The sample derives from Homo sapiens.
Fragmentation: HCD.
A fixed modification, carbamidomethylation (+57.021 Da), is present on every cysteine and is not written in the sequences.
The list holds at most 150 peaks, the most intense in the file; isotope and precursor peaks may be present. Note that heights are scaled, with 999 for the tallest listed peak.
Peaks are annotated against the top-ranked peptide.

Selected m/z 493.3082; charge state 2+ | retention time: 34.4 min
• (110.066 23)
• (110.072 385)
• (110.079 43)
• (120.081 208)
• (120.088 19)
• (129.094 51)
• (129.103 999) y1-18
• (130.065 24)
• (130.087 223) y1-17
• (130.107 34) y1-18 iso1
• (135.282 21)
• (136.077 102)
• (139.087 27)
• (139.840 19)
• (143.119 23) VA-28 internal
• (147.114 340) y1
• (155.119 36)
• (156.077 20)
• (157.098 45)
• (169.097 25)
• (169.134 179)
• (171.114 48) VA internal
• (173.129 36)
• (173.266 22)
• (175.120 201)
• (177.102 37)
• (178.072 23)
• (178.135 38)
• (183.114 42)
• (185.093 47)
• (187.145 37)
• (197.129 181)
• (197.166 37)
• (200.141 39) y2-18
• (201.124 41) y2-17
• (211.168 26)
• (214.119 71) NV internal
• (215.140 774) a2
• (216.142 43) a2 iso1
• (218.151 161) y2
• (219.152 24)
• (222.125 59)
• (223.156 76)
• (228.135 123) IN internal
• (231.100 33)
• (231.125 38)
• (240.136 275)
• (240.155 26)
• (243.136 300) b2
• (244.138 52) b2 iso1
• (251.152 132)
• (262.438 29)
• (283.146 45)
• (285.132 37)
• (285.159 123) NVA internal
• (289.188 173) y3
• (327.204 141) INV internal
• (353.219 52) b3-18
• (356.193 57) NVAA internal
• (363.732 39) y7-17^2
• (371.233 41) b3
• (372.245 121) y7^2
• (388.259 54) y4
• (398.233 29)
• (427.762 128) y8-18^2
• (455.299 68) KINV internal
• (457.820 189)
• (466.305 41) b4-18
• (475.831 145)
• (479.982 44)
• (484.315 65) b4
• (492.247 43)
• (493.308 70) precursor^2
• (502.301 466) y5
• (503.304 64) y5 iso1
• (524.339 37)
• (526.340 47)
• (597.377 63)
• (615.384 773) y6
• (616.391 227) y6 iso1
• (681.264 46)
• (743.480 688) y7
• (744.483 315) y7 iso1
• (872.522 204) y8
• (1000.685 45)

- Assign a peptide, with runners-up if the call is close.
  IEKINVAAK
P(correct): 99%

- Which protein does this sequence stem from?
  Raftlin-2 (RFTN2, Q52LD8), residues 144 to 152.

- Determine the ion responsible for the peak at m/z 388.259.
  You are looking at y4 at m/z 388.259, which corresponds to the last 4 residues (VAAK), charge 1+.

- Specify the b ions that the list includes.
  b2, b3 and b4.